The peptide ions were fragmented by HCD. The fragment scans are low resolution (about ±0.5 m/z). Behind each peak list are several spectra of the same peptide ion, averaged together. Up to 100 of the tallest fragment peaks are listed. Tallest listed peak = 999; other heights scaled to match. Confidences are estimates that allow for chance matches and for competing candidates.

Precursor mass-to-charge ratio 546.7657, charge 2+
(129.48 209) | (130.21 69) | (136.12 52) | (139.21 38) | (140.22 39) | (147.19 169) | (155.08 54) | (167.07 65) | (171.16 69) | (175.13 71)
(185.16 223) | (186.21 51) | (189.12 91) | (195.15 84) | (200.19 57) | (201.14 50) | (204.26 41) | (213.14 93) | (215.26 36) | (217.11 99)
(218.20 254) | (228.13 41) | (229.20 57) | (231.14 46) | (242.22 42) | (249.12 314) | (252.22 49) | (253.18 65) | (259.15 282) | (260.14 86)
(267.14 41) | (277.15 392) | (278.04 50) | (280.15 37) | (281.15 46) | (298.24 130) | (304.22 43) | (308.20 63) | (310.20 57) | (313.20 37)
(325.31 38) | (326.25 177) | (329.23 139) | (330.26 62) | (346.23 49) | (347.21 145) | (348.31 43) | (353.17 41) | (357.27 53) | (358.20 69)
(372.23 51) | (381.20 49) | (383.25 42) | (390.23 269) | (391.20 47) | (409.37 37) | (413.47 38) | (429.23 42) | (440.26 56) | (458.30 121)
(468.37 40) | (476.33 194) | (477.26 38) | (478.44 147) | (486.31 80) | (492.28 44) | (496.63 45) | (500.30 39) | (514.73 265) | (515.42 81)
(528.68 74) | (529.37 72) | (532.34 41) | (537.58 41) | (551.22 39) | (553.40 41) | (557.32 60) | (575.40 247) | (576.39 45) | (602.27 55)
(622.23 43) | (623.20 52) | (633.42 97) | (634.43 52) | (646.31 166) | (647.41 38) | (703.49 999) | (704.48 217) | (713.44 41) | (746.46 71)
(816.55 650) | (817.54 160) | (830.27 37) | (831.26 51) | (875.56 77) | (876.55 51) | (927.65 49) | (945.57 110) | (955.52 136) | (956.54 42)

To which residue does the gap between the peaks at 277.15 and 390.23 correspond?
For a gap of 113.08, the match is leucine or isoleucine (L/I), with residue mass 113.08.

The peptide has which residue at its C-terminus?
Lysine, written K.

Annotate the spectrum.
147.19: y1, 218.20: y2, 347.21: y3, 476.33: y4, 575.40: y5, 646.31: y6, 703.49: y7, 816.55: y8, 945.57: y9, 277.15: b2, 390.23: b3, 746.46: b7, 875.56: b8, 200.19: y2-18, 329.23: y3-18, 458.30: y4-18, 557.32: y5-18, 259.15: b2-18, 372.23: b3-18, 429.23: b4-18, 500.30: b5-18, 249.12: a2, 391.20: b3+i, 477.26: y4+i, 576.39: y5+i, 647.41: y6+i, 704.48: y7+i, 817.54: y8+i, 876.55: b8+i

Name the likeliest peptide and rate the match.
M(ox)ELGAVEEAK [confident]

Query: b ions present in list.
b2, b3, b7 and b8.

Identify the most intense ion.
m/z 703.49 is assigned as y7, that is, the last 7 residues (GAVEEAK), charge 1+.

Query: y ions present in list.
y1, y2, y3, y4, y5, y6, y7, y8 and y9.

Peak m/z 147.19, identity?
The ion observed at m/z 147.19 is y1. It represents the last residue (K), charge 1+.